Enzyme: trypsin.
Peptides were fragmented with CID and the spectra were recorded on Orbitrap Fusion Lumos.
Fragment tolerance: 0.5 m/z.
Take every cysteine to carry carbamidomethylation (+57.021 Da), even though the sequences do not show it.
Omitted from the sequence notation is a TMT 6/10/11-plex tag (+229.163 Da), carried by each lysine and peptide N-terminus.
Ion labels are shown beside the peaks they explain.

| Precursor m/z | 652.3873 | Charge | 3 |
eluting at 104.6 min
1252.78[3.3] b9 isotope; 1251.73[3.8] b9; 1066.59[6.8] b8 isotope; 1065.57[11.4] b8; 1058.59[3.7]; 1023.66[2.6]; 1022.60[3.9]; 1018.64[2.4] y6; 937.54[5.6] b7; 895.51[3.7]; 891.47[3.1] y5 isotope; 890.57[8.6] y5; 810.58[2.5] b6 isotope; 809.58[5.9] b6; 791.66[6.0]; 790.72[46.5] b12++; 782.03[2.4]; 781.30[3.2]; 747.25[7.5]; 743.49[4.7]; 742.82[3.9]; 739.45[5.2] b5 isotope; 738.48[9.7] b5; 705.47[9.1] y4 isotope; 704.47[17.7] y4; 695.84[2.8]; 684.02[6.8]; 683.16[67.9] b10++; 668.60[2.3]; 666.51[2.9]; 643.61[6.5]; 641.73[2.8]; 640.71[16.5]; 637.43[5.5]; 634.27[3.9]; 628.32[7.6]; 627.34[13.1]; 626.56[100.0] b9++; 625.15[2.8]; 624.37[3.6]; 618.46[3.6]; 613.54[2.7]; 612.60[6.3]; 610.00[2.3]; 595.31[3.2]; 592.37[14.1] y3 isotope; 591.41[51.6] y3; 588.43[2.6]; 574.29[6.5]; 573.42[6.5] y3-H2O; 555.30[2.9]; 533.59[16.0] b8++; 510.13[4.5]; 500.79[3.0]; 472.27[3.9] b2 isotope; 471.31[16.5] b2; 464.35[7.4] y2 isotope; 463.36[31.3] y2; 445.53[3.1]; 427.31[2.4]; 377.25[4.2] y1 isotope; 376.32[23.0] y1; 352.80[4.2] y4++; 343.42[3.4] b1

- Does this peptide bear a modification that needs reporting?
  No, nothing to report.

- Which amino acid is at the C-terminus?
  Residue: lysine (K).

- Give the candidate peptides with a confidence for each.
  LQPGIAQQWIQSK
Reliability: 99%
Next best: nothing close

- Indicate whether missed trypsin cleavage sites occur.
  Zero missed sites.

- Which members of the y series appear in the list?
  y1, y2, y3, y4, y5 and y6.